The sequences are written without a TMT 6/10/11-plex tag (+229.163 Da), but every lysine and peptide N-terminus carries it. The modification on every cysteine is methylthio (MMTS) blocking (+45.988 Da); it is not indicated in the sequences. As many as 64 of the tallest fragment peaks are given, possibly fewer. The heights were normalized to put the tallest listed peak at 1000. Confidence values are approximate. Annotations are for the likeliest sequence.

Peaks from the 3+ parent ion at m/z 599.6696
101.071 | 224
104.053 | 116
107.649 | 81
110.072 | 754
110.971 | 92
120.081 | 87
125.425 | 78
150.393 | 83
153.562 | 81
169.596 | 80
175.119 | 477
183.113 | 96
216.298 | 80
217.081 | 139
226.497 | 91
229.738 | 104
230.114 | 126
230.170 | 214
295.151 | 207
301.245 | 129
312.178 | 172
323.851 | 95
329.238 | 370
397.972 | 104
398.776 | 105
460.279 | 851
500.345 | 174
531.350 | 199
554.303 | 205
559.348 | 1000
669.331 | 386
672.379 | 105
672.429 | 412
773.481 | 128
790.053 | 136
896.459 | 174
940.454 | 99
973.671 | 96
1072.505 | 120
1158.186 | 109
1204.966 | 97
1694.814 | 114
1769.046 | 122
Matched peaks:
  175.119 y1
  312.178 y2
  554.303 y4
  669.331 y5
  896.459 y7
  329.238 b1
  460.279 b2
  559.348 b3
  672.429 b4
  773.481 b5
  295.151 y2-NH3
  301.245 a1
  531.350 a3
  230.114 int TQ
  101.071 immonium Q
  104.053 immonium M
  110.072 immonium H
  230.170 whole tag
First choice: VMVITQNIDELHR
Estimated probability: 0.99
Close rivals: none
Modifications: only the fixed ones | Monoisotopic mass: 1795.9817 Da | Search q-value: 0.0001 | Protein: NAD-dependent protein deacylase sirtuin-5, mitochondrial (SIRT5, A0A5F9CZ57) | Protein positions: 135-147 | Precursor neutral mass: 1795.987 Da

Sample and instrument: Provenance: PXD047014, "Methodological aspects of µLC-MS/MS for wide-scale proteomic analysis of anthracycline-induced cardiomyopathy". The sample originates from Oryctolagus cuniculus. The study tests whether microflow LC-MS/MS can replace nanoflow LC-MS/MS for deep TMT-based proteomics, applied to rabbit left ventricular myocardium from severe daunorubicin-induced cardiomyopathy. Three daunorubicin-treated and three saline control rabbits were TMT-labelled, pooled, and analysed after 1D or 2D (high-pH fractionation) separation. Sample conditions: strain: New Zealand White; material: left ventricular myocardium; tmt channels: daunorubicin-treated and saline control, 3 animals each. Proteins were digested with trypsin. Instrument and fragmentation method: Q Exactive, HCD.